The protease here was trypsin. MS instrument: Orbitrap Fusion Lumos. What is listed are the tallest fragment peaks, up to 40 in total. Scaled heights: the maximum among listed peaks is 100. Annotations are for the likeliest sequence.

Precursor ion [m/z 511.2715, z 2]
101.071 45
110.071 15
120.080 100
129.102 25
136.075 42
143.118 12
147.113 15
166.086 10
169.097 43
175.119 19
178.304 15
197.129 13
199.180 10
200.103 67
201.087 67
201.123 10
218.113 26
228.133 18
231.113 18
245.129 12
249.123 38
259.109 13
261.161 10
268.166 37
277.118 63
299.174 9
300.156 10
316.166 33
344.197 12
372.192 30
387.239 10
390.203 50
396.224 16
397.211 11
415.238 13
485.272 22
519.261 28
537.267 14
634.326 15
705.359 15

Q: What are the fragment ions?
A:
120.080,immonium F
200.103,y2-H2O
201.087,y2-NH3
277.118,b2
390.203,b3
101.071,immonium Q
169.097,internal PA
249.123,a2
268.166,internal PAV
316.166,internal FPA
372.192,b3-H2O
519.261,b4-H2O
218.113,y2
485.272,y5
228.133,internal VQ
396.224,internal PAVQ
705.359,b6
634.326,b5
537.267,b4
259.109,b2-H2O
245.129,internal FP
300.156,y3-NH3
261.161,internal FI
299.174,y3-H2O

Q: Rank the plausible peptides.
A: EFIFPAVQA 0.99